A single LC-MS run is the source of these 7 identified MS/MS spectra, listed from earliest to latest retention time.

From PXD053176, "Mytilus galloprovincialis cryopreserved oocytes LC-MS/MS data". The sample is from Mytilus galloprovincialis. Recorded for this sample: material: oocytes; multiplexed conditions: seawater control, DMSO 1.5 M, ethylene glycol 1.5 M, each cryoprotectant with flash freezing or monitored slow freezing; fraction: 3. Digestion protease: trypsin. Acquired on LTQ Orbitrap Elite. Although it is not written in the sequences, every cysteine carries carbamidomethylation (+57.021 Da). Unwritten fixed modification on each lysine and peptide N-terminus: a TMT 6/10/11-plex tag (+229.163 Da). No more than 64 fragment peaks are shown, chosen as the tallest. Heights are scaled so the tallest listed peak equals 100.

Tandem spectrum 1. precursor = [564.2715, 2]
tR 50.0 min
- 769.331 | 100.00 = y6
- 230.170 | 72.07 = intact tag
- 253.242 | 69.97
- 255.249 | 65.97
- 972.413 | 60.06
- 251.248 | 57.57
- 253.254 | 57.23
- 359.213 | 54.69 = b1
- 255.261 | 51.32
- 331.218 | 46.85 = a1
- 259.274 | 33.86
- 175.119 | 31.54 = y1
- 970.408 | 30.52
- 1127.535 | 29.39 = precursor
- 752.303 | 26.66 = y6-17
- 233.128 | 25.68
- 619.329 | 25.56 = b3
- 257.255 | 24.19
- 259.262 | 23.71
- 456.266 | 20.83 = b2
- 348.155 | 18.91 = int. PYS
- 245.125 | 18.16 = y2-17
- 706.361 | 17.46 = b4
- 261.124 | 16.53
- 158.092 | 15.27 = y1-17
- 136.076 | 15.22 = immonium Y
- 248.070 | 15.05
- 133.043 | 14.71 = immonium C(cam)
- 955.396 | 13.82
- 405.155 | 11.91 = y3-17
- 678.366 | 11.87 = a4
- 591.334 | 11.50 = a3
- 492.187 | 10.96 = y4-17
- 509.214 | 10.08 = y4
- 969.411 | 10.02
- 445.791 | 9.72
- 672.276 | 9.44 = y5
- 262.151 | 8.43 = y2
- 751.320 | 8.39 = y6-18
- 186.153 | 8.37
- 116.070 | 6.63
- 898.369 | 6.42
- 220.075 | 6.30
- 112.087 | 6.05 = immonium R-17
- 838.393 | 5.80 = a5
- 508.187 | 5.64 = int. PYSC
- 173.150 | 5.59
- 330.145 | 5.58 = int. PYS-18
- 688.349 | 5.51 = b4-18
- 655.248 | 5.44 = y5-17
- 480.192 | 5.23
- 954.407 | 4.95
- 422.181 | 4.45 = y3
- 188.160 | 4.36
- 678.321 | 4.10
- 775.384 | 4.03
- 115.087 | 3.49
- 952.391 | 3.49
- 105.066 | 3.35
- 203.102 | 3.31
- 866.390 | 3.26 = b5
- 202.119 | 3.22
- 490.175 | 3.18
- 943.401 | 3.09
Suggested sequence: EPYSCSR - 0.99
Mods: only the fixed ones
Chemical formula: C44[13C]4H75N12[15N]O16S
Observed mass: 1126.528 Da
Order not fixed by the main ion series: none

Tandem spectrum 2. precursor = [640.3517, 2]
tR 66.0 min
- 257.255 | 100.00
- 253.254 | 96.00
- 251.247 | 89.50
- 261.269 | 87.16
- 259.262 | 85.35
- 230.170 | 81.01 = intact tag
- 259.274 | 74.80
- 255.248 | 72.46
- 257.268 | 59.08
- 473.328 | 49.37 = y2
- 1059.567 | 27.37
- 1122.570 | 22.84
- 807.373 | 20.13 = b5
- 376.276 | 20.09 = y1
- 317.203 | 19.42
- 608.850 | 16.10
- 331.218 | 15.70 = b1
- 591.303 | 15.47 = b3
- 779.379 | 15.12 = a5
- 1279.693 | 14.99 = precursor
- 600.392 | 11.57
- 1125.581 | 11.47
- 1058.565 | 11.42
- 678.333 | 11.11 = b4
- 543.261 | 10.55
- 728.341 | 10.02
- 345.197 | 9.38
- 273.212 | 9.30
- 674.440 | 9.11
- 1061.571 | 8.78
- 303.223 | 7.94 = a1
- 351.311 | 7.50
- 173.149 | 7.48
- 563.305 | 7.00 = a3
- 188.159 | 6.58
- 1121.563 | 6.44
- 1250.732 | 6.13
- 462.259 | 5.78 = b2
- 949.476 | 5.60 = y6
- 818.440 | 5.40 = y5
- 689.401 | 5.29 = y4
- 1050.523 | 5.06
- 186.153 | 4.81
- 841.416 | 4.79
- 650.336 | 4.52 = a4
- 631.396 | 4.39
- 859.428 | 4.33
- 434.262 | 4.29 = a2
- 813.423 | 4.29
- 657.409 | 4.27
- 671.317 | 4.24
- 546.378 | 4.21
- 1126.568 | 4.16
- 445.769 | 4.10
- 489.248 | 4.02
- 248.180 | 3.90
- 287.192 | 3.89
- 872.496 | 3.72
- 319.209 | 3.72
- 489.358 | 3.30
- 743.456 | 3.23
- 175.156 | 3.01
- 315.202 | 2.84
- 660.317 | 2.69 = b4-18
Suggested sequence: TMESEPK - 0.90
Mods: only the fixed ones
Chemical formula: C49[13C]8H96N10[15N]2O18S
Observed mass: 1278.689 Da
Order not fixed by the main ion series: none

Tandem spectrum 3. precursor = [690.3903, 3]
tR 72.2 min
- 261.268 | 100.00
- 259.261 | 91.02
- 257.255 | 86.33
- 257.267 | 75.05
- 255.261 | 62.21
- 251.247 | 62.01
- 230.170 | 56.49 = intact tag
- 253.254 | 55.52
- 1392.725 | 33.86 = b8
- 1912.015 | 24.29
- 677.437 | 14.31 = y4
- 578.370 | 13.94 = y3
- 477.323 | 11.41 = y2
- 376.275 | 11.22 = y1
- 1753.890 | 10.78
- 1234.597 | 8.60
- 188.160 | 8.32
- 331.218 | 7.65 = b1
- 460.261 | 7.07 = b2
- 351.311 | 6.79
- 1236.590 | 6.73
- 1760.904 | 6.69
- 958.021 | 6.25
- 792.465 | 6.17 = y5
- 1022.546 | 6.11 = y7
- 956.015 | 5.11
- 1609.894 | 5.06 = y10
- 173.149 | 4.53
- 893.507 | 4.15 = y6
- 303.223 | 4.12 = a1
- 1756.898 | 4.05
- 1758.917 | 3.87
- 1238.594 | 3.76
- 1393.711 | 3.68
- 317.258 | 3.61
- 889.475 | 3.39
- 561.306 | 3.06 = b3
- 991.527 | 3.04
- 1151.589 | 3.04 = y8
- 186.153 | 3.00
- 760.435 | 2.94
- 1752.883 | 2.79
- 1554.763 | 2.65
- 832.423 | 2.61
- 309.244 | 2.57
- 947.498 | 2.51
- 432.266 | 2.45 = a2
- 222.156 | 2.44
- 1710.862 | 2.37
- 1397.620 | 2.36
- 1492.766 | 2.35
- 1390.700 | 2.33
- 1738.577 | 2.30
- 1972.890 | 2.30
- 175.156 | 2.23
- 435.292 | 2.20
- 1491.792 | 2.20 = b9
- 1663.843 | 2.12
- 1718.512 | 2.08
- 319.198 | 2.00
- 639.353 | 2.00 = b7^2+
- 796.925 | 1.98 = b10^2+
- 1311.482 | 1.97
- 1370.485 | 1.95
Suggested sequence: TETKEETDVTTK - 0.99
Mods: only the fixed ones
Chemical formula: C80[13C]12H156N17[15N]3O32
Observed mass: 2068.149 Da
Order not fixed by the main ion series: none

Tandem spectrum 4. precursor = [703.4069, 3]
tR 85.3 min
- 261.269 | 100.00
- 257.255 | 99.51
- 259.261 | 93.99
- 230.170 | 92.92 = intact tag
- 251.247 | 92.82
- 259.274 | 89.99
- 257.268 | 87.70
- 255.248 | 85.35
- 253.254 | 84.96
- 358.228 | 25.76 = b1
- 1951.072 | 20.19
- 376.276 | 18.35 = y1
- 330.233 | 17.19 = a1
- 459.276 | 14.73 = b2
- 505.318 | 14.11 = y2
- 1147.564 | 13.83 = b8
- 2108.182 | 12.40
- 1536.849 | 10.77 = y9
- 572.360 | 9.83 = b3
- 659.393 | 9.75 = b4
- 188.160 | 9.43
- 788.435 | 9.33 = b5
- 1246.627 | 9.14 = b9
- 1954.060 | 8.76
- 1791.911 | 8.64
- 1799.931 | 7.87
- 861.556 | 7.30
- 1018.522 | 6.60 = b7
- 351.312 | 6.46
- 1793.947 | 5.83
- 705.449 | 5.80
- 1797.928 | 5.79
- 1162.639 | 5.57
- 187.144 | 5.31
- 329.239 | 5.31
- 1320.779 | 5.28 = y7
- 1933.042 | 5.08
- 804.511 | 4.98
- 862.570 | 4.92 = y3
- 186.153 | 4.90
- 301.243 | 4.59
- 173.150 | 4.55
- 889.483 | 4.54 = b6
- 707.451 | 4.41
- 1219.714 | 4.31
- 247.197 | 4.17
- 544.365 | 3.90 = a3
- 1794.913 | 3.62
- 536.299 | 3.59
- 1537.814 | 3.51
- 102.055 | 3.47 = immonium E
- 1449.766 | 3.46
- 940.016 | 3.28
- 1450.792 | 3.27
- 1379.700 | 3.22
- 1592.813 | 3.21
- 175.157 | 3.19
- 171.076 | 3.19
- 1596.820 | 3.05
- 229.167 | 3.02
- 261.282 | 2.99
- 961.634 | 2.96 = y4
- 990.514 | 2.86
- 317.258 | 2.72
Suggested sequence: QTLSETEEVKEK - 0.99
Mods: only the fixed ones
Chemical formula: C83[13C]12H161N18[15N]3O31
Observed mass: 2107.199 Da
Order not fixed by the main ion series: none

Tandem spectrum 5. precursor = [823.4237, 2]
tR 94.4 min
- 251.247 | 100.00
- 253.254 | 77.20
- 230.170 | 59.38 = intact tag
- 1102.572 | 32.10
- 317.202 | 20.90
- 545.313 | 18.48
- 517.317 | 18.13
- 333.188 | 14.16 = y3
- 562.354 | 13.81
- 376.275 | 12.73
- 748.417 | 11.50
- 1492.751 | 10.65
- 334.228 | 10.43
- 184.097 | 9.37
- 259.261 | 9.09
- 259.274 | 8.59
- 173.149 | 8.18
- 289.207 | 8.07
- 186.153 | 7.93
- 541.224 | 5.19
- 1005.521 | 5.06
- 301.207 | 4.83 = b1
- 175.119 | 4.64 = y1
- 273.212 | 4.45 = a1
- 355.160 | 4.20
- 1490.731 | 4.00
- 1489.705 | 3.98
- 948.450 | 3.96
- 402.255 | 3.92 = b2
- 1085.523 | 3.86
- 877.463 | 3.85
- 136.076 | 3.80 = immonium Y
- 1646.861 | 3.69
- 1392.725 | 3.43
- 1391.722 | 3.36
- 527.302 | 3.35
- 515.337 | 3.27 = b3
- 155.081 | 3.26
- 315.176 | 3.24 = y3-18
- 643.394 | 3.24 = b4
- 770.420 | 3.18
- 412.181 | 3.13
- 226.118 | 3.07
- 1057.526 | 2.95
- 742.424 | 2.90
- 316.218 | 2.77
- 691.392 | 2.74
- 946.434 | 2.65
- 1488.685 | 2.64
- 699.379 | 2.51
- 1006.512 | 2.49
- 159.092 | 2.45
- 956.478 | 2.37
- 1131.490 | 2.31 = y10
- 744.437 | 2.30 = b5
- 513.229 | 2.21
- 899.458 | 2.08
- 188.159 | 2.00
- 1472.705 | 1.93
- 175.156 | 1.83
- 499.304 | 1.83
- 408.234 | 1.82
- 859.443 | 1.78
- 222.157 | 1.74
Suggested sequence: ATLQTYYGADGTR - 0.90
Mods: only the fixed ones
Chemical formula: C69[13C]4H113N18[15N]O24
Observed mass: 1644.833 Da
Order not fixed by the main ion series: Y6-D10, G11-T12

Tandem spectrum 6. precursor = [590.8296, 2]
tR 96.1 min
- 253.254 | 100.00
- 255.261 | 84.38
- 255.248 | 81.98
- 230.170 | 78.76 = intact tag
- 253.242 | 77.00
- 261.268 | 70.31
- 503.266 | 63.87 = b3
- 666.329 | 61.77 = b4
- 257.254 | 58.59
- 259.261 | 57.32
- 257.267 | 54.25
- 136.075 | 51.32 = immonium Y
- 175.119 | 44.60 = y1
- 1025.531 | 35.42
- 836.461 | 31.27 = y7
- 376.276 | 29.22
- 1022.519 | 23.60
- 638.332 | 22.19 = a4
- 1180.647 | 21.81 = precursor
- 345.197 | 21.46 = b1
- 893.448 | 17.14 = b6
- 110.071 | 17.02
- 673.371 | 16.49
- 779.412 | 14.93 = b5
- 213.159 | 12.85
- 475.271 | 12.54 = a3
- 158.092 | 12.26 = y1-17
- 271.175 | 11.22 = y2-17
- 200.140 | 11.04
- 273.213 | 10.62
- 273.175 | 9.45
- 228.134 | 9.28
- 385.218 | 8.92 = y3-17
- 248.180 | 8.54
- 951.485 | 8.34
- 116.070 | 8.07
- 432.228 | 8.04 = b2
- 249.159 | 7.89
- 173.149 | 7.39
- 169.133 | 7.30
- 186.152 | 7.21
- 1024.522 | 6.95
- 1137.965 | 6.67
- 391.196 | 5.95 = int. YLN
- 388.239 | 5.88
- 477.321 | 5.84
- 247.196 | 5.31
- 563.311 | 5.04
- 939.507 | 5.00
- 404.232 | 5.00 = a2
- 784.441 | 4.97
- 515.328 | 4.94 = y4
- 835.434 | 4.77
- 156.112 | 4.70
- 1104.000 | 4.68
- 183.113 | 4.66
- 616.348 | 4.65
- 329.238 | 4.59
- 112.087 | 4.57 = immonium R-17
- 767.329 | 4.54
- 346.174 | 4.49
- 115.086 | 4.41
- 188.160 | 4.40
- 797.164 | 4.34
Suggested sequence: DSAYLNLR - 0.99
Mods: only the fixed ones
Chemical formula: C49[13C]4H86N13[15N]O16
Observed mass: 1179.645 Da
Order not fixed by the main ion series: none

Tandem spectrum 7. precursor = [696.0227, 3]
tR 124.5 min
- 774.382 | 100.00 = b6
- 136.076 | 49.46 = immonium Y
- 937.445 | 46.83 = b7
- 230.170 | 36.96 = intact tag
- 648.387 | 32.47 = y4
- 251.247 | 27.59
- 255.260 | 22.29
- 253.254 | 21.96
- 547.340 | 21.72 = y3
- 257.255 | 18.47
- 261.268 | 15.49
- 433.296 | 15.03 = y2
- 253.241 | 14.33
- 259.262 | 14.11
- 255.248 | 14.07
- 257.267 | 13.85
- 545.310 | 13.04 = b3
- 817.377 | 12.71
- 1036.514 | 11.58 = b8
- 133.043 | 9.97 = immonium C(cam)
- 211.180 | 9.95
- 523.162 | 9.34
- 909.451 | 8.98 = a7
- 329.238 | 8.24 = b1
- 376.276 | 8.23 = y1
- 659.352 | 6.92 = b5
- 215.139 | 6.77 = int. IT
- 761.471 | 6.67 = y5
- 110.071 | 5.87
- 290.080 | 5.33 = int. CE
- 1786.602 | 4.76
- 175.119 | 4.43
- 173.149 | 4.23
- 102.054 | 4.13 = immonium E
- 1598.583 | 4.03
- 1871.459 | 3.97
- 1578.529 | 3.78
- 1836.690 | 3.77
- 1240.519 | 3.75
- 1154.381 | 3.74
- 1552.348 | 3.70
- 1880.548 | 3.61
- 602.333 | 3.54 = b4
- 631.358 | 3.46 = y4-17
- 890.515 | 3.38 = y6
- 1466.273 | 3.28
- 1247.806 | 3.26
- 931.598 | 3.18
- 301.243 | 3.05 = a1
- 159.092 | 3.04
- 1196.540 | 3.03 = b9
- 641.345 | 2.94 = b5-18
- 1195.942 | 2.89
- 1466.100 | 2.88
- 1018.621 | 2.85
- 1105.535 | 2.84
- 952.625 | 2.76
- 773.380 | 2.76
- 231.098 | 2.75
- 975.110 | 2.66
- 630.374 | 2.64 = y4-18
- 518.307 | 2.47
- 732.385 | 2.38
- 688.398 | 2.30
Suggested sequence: VTDGGDYVCEITNGK - 0.99
Mods: only the fixed ones
Chemical formula: C83[13C]8H146N20[15N]2O31S
Observed mass: 2085.046 Da
Order not fixed by the main ion series: T2-D3